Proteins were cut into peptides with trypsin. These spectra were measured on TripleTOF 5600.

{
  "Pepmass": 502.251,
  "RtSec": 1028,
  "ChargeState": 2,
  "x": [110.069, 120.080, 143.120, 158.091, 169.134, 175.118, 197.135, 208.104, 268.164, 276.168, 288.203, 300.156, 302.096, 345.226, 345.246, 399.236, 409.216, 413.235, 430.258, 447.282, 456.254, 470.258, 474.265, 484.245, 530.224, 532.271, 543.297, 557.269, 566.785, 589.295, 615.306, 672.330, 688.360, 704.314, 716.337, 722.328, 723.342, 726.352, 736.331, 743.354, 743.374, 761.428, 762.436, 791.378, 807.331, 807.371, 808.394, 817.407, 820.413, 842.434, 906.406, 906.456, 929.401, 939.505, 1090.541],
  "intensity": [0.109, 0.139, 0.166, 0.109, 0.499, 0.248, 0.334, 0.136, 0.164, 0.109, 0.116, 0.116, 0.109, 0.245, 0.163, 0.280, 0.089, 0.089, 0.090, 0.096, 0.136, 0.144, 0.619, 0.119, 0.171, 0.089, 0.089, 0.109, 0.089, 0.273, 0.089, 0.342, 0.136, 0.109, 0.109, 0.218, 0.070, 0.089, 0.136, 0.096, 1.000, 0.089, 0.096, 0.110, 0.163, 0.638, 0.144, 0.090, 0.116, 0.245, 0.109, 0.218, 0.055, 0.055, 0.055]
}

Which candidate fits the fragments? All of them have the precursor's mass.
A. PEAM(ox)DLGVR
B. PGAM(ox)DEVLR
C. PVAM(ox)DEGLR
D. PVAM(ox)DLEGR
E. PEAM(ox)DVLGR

Option C: PVAM(ox)DEGLR. Ion types: b and y; matched: 2 for A, 3 for B, 11 for C, 9 for D and 3 for E.

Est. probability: 90%
Peaks accounted for: 743.374 = y7-CH4SO; 807.371 = y7; 474.265 = y4; 169.134 = a2; 672.330 = y6-CH4SO; 197.135 = b2; 589.295 = y5; 175.118 = y1; 345.226 = y3; 842.434 = y8-CH4SO; 906.456 = y8; 530.224 = b5; 268.164 = b3; 456.254 = y4-H2O; 736.331 = y6; 288.203 = y2; 300.156 = internal EGL; 158.091 = y1-NH3; 302.096 = internal DEG